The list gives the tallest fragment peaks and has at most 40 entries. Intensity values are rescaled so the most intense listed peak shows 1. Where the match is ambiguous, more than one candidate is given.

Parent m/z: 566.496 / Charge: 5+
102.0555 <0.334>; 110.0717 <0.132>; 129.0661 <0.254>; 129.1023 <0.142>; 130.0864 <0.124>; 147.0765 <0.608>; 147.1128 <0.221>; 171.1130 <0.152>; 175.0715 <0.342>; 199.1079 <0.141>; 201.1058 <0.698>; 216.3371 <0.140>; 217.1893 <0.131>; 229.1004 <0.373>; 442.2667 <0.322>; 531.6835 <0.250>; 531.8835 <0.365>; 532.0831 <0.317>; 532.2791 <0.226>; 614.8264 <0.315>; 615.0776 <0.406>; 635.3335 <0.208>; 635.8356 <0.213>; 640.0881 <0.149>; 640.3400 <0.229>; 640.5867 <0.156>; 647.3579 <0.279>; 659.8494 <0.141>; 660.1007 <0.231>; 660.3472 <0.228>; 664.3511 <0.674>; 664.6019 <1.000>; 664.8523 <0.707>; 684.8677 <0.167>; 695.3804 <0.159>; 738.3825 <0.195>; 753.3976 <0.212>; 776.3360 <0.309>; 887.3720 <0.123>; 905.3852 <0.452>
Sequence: SSPTPRATAPQTQHVSPMRQVEPPTK 60%; or something else 40%
Neutral mass: 2827.444 Da
Peaks accounted for:
- 147.0765: a(2)
- 531.8835: y(24)^5+i
- 175.0715: b(2)
- 102.0555: immonium E
- 442.2667: y(4)
- 532.0831: y(24)^5+2i
- 531.6835: y(24)^5
- 532.2791: y(24)^5+3i
- 147.1128: y(1)
- 635.8356: y(11)^2+i
- 753.3976: y(13)^2
- 635.3335: y(11)^2
- 684.8677: y(12)^2
- 129.1023: y(1)-18
- 110.0717: immonium H
- 130.0864: y(1)-17

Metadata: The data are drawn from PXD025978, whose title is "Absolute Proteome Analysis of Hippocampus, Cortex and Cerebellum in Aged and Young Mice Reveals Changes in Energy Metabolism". Sample source (organism): Mus musculus. Recorded for this sample: strain: C57BL/10J; extract: SDS lysate, MED FASP LysC and trypsin digest. For digestion, trypsin was used. Fragmentation: HCD; instrument: Q Exactive HF.